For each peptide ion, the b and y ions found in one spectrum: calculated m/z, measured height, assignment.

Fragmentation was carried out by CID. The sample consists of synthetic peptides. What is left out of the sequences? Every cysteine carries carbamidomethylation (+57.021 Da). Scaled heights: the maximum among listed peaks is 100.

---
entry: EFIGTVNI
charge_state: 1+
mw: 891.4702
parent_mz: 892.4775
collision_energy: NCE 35
mz: [277.118,345.213,390.202,446.261,447.224,503.282,548.271,616.366,647.340,761.383,763.435]
intensity: [3,3,2,6,2,18,12,100,74,45,3]
label: ["b2","y3","b3","y4","b4","y5","b5","y6","b6","b7","y7"]

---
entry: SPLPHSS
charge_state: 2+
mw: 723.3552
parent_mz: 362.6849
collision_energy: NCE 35
mz: [185.092,193.082,266.648,270.642,298.176,310.164,319.169,330.141,395.229,427.194,532.288,540.278,637.330]
intensity: [38,12,5,40,60,40,80,10,5,100,8,80,2]
label: ["b2","y2","b5²⁺","y5²⁺","b3","b6²⁺","y6²⁺","y3","b4","y4","b5","y5","y6"]

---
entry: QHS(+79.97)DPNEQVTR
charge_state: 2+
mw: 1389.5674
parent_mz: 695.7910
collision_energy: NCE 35
mz: [266.125,276.167,375.235,433.123,479.733,503.294,548.150,558.211,608.735,632.336,645.203,746.379,843.432,888.288,958.459,1016.347,1125.457]
intensity: [3,18,13,9,1,50,11,1,3,19,2,1,100,5,26,2,30]
label: ["b2","y2","y3","b3","y8²⁺","y4","b4","b9²⁺","b10²⁺","y5","b5","y6","y7","b7","y8","b8","y9"]

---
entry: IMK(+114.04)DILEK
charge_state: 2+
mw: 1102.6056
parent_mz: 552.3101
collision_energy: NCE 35
mz: [245.132,276.155,358.194,389.239,414.736,430.248,479.257,487.270,495.768,502.324,602.297,617.350,715.381,828.465,859.488,957.507,990.529]
intensity: [10,10,3,13,1,25,4,26,100,18,9,31,9,12,70,17,11]
label: ["b2","y2","b5²⁺","y3","b6²⁺","y6²⁺","b7²⁺","b3","y7²⁺","y4","b4","y5","b5","b6","y6","b7","y7"]

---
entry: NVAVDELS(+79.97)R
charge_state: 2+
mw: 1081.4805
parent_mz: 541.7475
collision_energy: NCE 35
mz: [175.119,214.119,285.156,292.626,342.117,384.224,399.673,435.192,455.201,484.726,499.251,584.244,628.294,699.271,741.378,798.339,869.376]
intensity: [4,38,30,1,8,32,1,1,3,7,6,3,3,39,3,29,100]
label: ["y1","b2","b3","y4²⁺","y2","b4","y6²⁺","y7²⁺","y3","y8²⁺","b5","y4","b6","y5","b7","y6","y7"]

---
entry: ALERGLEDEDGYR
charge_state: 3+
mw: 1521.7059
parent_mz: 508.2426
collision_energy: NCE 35
mz: [175.119,185.128,255.619,314.171,320.140,338.182,377.654,385.214,395.204,442.175,442.727,470.272,498.717,527.294,564.762,593.273,605.278,639.273,640.378,669.800,674.804,726.342,754.300,769.420,883.343,884.447]
intensity: [6,15,2,1,9,5,14,21,68,5,29,5,10,6,31,4,10,17,23,100,3,8,35,25,8,10]
label: ["y1","b2","y4²⁺","b3","y5²⁺","y2","y6²⁺","b7²⁺","y3","y7²⁺","b8²⁺","b4","y8²⁺","b5","b10²⁺","b11²⁺","y10²⁺","y5","b6","y11²⁺","b12²⁺","y12²⁺","y6","b7","y7","b8"]

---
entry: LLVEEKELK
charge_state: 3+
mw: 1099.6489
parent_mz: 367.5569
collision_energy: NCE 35
mz: [227.175,260.197,323.692,388.213,421.237,437.748,455.286,494.290,646.377]
intensity: [11,6,6,1,2,100,2,22,2]
label: ["b2","y2","y5²⁺","y6²⁺","b7²⁺","y7²⁺","b4","y8²⁺","y5"]

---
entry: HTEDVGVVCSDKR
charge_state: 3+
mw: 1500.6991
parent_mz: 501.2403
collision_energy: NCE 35
mz: [152.111,175.119,239.114,242.095,303.214,333.155,369.674,382.690,418.241,419.209,432.224,460.735,483.183,510.269,567.782,582.252,600.253,632.304,639.273,665.304,682.827,738.342,764.372,837.410,1199.500]
intensity: [4,30,9,4,78,26,9,39,9,22,13,13,100,26,4,9,4,35,35,61,70,61,30,30,9]
label: ["y2²⁺","y1","b2","b4²⁺","y2","y5²⁺","b7²⁺","y6²⁺","y3","b8²⁺","y7²⁺","y8²⁺","b4","y9²⁺","y10²⁺","b5","b11²⁺","y11²⁺","b6","y5","y12²⁺","b7","y6","b8","b11"]

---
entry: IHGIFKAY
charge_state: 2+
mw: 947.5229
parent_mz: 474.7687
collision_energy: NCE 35
mz: [182.081,251.150,253.118,308.172,348.713,381.213,384.232,418.227,421.256,528.282,568.324,641.366,696.419,698.387,767.456,835.446]
intensity: [10,74,11,9,1,4,21,91,9,10,6,5,12,100,6,1]
label: ["y1","b2","y2","b3","b6²⁺","y3","b7²⁺","y7²⁺","b4","y4","b5","y5","b6","y6","b7","y7"]

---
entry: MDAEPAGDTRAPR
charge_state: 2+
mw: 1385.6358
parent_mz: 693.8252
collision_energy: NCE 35
mz: [247.075,272.172,318.112,343.209,447.154,470.752,535.273,570.791,600.358,628.305,672.266,787.293,940.496,1044.442]
intensity: [1,2,3,2,2,45,1,100,24,1,2,7,3,2]
label: ["b2","y2","b3","y3","b4","y9²⁺","y10²⁺","y11²⁺","y5","y12²⁺","b7","b8","y9","b10"]

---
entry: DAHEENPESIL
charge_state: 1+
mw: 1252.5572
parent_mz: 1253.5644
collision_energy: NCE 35
mz: [453.173,558.313,582.215,672.356,696.258,793.311,922.354,1009.386,1067.500,1122.470,1138.537]
intensity: [5,3,13,3,62,5,31,26,26,100,10]
label: ["b4","y5","b5","y6","b6","b7","b8","b9","y9","b10","y10"]

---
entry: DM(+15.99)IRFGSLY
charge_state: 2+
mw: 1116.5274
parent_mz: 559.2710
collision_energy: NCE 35
mz: [182.081,263.070,295.165,376.154,382.197,412.192,428.240,439.219,468.734,501.758,532.255,586.287,679.323,736.345,742.388,823.377,855.472,936.461]
intensity: [26,14,14,8,3,8,3,5,69,9,42,26,13,12,28,34,34,100]
label: ["y1","b2","y2","b3","y3","b7²⁺","y7²⁺","y4","b8²⁺","y8²⁺","b4","y5","b5","b6","y6","b7","y7","b8"]

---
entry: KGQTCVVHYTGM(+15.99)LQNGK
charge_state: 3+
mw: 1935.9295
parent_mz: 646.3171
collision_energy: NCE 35
mz: [318.177,432.716,446.236,455.732,514.247,537.263,559.320,575.261,582.777,587.787,616.298,632.311,674.329,681.845,689.816,706.355,746.358,761.861,763.377,773.397,810.387,812.385,864.424,867.409,876.414,895.919,904.925,910.456,1027.488,1164.547]
intensity: [7,2,5,68,10,17,10,7,27,15,17,12,12,5,12,5,15,7,27,41,20,15,51,22,12,24,100,20,24,5]
label: ["y3","y8²⁺","y4","b8²⁺","y9²⁺","b9²⁺","y5","b5","y10²⁺","b10²⁺","b11²⁺","y11²⁺","b6","y12²⁺","b12²⁺","y6","b13²⁺","y13²⁺","y7","b7","b14²⁺","y14²⁺","y8","b15²⁺","y15²⁺","b16²⁺","y16²⁺","b8","y9","y10"]

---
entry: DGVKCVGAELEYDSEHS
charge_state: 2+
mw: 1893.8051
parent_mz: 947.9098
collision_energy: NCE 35
mz: [372.151,400.219,458.713,459.183,490.204,515.255,554.725,560.250,574.210,579.777,590.244,618.754,659.318,661.308,668.289,716.340,718.822,737.274,748.304,762.338,787.377,812.351,826.859,861.886,866.316,890.396,895.388,916.419,979.400,1029.503,1108.443,1158.546,1179.480,1236.501,1321.609,1335.570,1436.636,1495.601,1652.711]
intensity: [2,1,4,5,1,2,2,4,4,14,3,1,7,2,4,7,5,17,3,3,4,17,5,8,17,59,100,35,10,7,9,7,6,18,4,7,7,9,4]
label: ["y3","b4","b9²⁺","y4","y8²⁺","b10²⁺","y9²⁺","b5","y5","b11²⁺","y10²⁺","y11²⁺","b6","b12²⁺","y12²⁺","b7","b13²⁺","y6","y13²⁺","b14²⁺","b8","y14²⁺","b15²⁺","y15²⁺","y7","y16²⁺","b16²⁺","b9","y8","b10","y9","b11","y10","y11","b12","y12","b13","y13","b15"]